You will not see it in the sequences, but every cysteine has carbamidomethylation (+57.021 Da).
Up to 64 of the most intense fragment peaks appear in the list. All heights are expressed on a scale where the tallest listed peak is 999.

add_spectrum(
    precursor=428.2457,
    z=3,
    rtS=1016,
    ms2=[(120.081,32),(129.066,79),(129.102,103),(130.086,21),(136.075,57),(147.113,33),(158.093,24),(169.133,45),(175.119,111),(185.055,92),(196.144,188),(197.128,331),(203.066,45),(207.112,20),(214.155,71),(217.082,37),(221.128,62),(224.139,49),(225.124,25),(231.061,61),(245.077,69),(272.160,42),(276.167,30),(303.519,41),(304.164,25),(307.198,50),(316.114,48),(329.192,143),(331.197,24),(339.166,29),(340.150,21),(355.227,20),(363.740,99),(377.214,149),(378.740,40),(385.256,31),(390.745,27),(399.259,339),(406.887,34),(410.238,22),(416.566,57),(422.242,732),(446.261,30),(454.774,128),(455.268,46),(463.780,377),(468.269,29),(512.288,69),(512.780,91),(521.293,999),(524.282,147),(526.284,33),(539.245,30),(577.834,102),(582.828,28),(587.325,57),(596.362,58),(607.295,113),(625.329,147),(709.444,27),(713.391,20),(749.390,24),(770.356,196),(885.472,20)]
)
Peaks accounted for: 521.293 -> y9^2 | 422.242 -> precursor-H2O^3 | 463.780 -> y8^2 | 399.259 -> y7^2 | 329.192 -> y3 | 454.774 -> y8-H2O^2 | 175.119 -> y1 | 577.834 -> y10^2 | 363.740 -> y6^2 | 512.780 -> y9-NH3^2 | 214.155 -> a2 | 245.077 -> internal-DE | 512.288 -> y9-H2O^2 | 596.362 -> y5-NH3 | 307.198 -> y5^2 | 224.139 -> b2-H2O | 316.114 -> internal-DEA | 455.268 -> y8-NH3^2 | 217.082 -> internal-DE-CO | 539.245 -> b5-H2O | 468.269 -> y4-NH3 | 339.166 -> b3-H2O | 709.444 -> y6-NH3 | 390.745 -> y7-NH3^2 | 225.124 -> b2-NH3 | 158.093 -> y1-NH3 | 340.150 -> b3-NH3 | 355.227 -> y6-NH3^2
Best hit: QIDEALKRPGR (99%)
Elemental formula: C54H95N19O17
Explained intensity: 61%
Bond coverage: 8 of 10
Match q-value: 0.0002
Protein: Inactive ATP-dependent zinc metalloprotease FTSHI 5 (KIW84_063900, A0A9D4WB26)
Protein's organism: Pisum sativum

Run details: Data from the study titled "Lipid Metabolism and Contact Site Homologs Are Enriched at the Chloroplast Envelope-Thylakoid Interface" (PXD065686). The sample was prepared from Lathyrus oleraceus. Sample conditions: material: chloroplast membrane fraction; extract: sucrose gradient membrane fraction, in-gel tryptic digest. The proteins were cleaved with trypsin. Instrument = Orbitrap Eclipse.